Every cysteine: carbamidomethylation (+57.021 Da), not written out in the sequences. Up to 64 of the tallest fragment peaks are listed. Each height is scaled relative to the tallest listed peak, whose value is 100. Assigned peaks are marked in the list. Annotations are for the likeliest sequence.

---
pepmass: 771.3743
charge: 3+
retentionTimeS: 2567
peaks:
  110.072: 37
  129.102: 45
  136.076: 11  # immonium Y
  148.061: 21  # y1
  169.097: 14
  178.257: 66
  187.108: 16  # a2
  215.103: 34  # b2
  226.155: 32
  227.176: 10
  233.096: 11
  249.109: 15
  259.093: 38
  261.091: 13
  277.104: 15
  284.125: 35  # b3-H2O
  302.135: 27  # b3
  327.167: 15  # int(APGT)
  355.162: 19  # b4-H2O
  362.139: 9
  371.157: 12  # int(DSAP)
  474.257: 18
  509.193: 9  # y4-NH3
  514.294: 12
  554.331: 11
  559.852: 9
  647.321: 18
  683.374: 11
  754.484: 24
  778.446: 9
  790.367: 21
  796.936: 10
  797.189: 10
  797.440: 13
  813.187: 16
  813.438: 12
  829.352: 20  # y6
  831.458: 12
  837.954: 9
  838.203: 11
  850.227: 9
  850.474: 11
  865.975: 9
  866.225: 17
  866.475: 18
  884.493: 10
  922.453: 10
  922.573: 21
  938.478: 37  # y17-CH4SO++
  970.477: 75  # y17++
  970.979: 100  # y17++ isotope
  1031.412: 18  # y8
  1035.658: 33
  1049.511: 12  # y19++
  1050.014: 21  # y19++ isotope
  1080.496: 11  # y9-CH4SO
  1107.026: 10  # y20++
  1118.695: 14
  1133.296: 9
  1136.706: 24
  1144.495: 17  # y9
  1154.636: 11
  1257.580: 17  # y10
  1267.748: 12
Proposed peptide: VDSAPGTDLAKILSDM(ox)RSQYE [fairly high, 90%]
Matched intensity: 42% | Backbone bonds with an ion: 9 of 20 | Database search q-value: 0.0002 | Taxon: Homo sapiens | Precursor neutral mass: 2311.101 Da | Order not shown by the fragments: P5-K11, S14-D15, M16-Y20

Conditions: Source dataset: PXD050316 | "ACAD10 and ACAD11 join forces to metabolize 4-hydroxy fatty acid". Source species: Homo sapiens. Recorded for this sample: material: cell lysate affinity pull-down; extract: anti-HA pull-down. Proteolysis was carried out with Glu-C. The instrument in this experiment was Orbitrap Fusion Lumos; ions were fragmented by HCD.